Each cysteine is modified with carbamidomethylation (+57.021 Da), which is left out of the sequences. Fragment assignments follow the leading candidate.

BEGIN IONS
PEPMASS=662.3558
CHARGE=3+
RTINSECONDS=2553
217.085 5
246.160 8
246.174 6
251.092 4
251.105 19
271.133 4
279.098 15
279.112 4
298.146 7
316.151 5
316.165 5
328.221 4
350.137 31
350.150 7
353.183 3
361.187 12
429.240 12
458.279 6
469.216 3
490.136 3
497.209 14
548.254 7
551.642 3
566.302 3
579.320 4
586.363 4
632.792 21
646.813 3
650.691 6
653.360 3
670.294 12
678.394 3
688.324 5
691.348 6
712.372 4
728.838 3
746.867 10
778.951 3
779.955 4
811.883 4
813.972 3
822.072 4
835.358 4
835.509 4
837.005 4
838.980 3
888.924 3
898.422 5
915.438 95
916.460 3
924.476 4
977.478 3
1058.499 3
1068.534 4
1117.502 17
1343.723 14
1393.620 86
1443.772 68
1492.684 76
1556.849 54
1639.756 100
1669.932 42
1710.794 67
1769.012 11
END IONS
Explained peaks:
* 217.085 = b2
* 298.146 = b3-H2O
* 316.151 = b3
* 429.240 = b4
* 579.320 = y10^2+
* 1443.772 = y13
* 1556.849 = y14
* 1669.932 = y15
* 1769.012 = y16
Assignment: DTVILTQGTGWQVPTGRR
Confidence: fairly confident
Lower-ranked matches: n/a
Mods: none
Formula: C86H141N27O27
Calculated mass: 1984.0490 Da
Matched intensity: 22%
Cleavages seen: 5 of 17
Observed mass: 1984.046 Da
Order taken from the database: D1-T2, T6-G8, T9-R18

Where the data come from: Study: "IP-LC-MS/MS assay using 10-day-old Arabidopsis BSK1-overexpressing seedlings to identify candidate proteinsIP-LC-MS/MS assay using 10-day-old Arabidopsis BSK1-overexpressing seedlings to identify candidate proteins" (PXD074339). The sample analysed here came from Arabidopsis thaliana. Sample conditions: material: seedlings; time: 10 days; extract: anti-GFP immunoprecipitation. Proteolytic enzyme: trypsin. Acquisition details: instrument timsTOF Pro, fragmentation CID.